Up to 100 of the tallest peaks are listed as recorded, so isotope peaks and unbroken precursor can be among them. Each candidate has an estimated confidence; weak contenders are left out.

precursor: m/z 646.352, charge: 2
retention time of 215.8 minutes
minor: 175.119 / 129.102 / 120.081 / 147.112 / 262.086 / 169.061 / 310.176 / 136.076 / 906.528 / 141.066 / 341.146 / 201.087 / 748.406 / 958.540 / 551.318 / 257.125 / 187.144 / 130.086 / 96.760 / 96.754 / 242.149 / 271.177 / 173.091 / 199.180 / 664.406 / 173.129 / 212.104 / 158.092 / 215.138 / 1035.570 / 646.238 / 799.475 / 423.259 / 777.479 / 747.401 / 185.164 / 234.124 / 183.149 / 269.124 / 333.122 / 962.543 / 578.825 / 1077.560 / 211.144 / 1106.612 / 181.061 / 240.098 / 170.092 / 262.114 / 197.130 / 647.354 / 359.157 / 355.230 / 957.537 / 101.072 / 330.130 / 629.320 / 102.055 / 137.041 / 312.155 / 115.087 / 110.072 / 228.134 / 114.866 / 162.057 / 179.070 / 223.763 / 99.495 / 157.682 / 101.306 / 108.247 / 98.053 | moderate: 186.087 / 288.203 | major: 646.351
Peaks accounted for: 147.112 y1 +K, 310.176 y2 +Y, 423.259 y3 +I, 551.318 y4 +Q, 664.406 y5 +L, 777.479 y6 +L, 906.528 y7 +E, 1035.570 y8 +E, 1106.612 y9 +A, 186.087 b2 +AN, 257.125 b3 +A, 129.102 y1-18, 130.086 y1-17, 169.061 b2-17, 240.098 b3-17, 158.092 a2, 646.351 precursor^2+, 330.130 int AEE, 355.230 int LLQ, 101.072 imm(Q), 102.055 imm(E), 136.076 imm(Y)
Likeliest peptide: ANAEELLQIYK - 0.90
PTMs: none | Explained intensity: 62% | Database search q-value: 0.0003 | From protein: DM10 domain-containing protein (TRIADDRAFT_51403, B3RIX3) | Location: 295-305 | Stretches of unproven order: A1-N2

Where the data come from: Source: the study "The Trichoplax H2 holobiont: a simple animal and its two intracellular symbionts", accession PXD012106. Sample from Trichoplax sp. H2. Digestion was done with trypsin. Instrument used: Q Exactive. Fragmentation used: HCD.